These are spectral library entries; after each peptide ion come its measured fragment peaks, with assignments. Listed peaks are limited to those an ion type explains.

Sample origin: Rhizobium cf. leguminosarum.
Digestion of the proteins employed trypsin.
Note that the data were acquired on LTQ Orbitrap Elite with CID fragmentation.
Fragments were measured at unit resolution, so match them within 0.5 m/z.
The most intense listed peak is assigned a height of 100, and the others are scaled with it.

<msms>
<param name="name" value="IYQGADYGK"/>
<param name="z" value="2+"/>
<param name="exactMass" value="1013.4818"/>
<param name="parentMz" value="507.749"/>
<mz_values>203.9 249.0 277.0 367.0 369.9 405.1 451.1 498.7 516.1 553.2 610.2 611.2 648.3 721.2 722.3 738.3 739.3 811.4 901.3</mz_values>
<intensity_values>9 54 53 17 13 35 9 60 9 9 80 35 10 29 15 100 54 13 9</intensity_values>
<label>"y2" "a2" "b2" "y3" "y7 2+" "b3" "y8 2+" "parent-H2O 2+" "b5-NH3" "y5" "y6" "y6 isotope" "b6" "y7-NH3" "y7-NH3 isotope" "y7" "y7 isotope" "b7" "y8"</label>
</msms>
How sure: 0.99

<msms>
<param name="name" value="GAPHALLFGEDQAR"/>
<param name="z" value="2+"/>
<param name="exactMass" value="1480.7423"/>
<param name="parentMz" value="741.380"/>
<mz_values>363.0 434.1 489.1 519.2 547.2 618.1 660.3 661.3 668.3 675.2 676.2 677.3 732.3 807.4 808.3 822.3 823.2 935.4 936.4 1048.5 1049.5 1119.5 1120.6</mz_values>
<intensity_values>9 16 8 9 27 9 43 12 8 46 16 100 26 32 11 67 25 51 18 35 23 29 17</intensity_values>
<label>"b4" "b5" "y4" "a6" "b6" "y5" "b7" "b7 isotope" "y12-H2O 2+" "y6" "y6 isotope" "y12 2+" "parent-H2O 2+" "b8" "b8 isotope" "y7" "y7 isotope" "y8" "y8 isotope" "y9" "y9 isotope" "y10" "y10 isotope"</label>
</msms>
How sure: 0.99

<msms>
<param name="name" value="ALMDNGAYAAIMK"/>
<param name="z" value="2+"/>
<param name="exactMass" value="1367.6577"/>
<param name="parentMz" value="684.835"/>
<mz_values>391.2 462.1 533.2 584.2 592.7 649.5 656.2 675.7 696.3 824.4 907.3 938.4 939.5 1053.4 1091.5 1167.4 1184.5</mz_values>
<intensity_values>15 18 19 15 100 31 20 65 31 28 18 28 13 51 19 13 28</intensity_values>
<label>"y3" "y4" "y5" "b6-H2O" "y11 2+" "y12 2+" "b7-NH3" "parent-H2O 2+" "y6" "y8" "b9" "y9" "y9 isotope" "y10" "b11" "y11-NH3" "y11"</label>
</msms>
How sure: 0.99